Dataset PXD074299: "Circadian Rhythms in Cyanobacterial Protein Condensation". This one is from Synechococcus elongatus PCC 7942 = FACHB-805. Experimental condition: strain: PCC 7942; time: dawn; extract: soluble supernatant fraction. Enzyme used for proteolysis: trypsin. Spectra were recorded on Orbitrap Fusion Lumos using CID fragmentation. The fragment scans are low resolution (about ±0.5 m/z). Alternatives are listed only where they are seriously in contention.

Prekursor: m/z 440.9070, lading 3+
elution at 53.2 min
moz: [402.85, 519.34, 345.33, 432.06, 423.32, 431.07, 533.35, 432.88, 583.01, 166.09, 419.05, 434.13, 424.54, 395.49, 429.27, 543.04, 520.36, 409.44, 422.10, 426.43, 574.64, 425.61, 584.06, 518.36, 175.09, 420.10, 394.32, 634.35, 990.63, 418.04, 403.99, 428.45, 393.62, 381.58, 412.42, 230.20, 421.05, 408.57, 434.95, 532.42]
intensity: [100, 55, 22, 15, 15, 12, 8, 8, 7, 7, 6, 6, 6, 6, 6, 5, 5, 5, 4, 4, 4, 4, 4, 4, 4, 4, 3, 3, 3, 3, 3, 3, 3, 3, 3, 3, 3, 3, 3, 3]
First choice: (tmt)-DAASTLSDRR [90%]
Formula: C50[13C]4H94N17[15N]O20
Precursor error: -0.3 ppm
Measured neutral mass: 1319.699 Da
Stretches of unproven order: S4-L6, S7-D8
Explained peaks:
175.09	y1
533.35	y4
418.04	y7++
345.33	b1
990.63	b8